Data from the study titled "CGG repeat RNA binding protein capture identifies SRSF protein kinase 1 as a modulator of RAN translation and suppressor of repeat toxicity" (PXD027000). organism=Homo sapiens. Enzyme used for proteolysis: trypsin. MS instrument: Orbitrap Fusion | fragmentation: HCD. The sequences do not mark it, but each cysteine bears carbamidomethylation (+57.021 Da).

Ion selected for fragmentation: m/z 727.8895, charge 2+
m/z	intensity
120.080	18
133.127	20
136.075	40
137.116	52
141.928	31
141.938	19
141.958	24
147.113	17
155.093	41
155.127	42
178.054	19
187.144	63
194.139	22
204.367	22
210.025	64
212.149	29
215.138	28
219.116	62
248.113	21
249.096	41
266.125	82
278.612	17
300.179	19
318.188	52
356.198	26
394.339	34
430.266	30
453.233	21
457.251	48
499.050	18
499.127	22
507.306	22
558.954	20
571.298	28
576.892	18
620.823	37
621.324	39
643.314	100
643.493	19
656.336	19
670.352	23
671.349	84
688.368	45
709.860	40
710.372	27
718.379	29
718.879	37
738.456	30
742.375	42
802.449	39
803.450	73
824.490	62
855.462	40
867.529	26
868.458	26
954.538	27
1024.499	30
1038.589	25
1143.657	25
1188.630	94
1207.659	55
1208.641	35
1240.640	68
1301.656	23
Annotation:
ion	m/z
Y immonium	136.075
y1-H2O	137.116
y1	155.127
a2	187.144
b2	215.138
y2-H2O	300.179
y2	318.188
y10++	620.823
y10++ 13C	621.324
y5-H2O	670.352
y11++	671.349
y5	688.368
p-H2O++	718.879
y6	824.490
b9	1024.499
y8	1038.589
y10	1240.640
Assignment: LTSDDVK(+8.01)EQIYK(+8.01)
Reliability: 99%
Formula: C51[13C]12H103N11[15N]4O23
Monoisotopic mass: 1453.7635 Da
Mass error: +0.6 ppm
Taxon: Homo sapiens
Observed mass: 1453.764 Da
Residues the ladder does not order: S3-D4, D5-V6, E8-Q9